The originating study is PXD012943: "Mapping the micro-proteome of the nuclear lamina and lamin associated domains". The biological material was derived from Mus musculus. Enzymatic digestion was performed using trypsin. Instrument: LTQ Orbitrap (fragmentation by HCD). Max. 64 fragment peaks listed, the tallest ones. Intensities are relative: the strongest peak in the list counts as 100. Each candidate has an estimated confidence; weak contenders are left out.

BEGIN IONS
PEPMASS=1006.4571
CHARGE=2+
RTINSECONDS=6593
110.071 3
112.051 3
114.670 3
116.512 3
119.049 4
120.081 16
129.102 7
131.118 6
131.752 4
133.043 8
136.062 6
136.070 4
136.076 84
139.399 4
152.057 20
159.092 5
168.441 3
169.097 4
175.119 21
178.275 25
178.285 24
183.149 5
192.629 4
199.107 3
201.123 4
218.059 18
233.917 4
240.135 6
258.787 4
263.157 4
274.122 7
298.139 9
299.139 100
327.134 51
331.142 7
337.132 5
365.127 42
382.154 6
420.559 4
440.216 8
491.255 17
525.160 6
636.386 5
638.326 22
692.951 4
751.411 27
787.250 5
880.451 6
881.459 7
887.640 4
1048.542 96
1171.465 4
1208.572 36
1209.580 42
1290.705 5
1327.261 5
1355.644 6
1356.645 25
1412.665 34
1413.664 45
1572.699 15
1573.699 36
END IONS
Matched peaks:
ion	m/z
y1+	175.119
y4+	491.255
y5+	638.326
y6+	751.411
y7+	880.451
y9+	1048.542
y10+	1208.572
y11+	1355.644
y12+	1412.665
y13+	1572.699
b2+	327.134
b3+	440.216
a2+	299.139
int PA	169.097
int C(cam)G	218.059
int LC(cam)	274.122
int PAE	298.139
int LC(cam)G	331.142
int C(cam)GF	365.127
int C(cam)GFC(cam)	525.160
Imm-F	120.081
Imm-C(cam)	133.043
Imm-Y	136.076
y10+ isotope	1209.580
y12+ isotope	1413.664
Peptide: YYLC(cam)GFC(cam)PAELFTNTR
Match probability: 99%
Alternative assignments: none in contention
Mods: carbamidomethylation on C4 and carbamidomethylation on C7
Intensity explained: 73%
Protein match: Luc7-like protein 3 (Luc7l3, Q5SUF2)
Residues: 37-52
Protein's organism: Mus musculus
Measured neutral mass: 2010.900 Da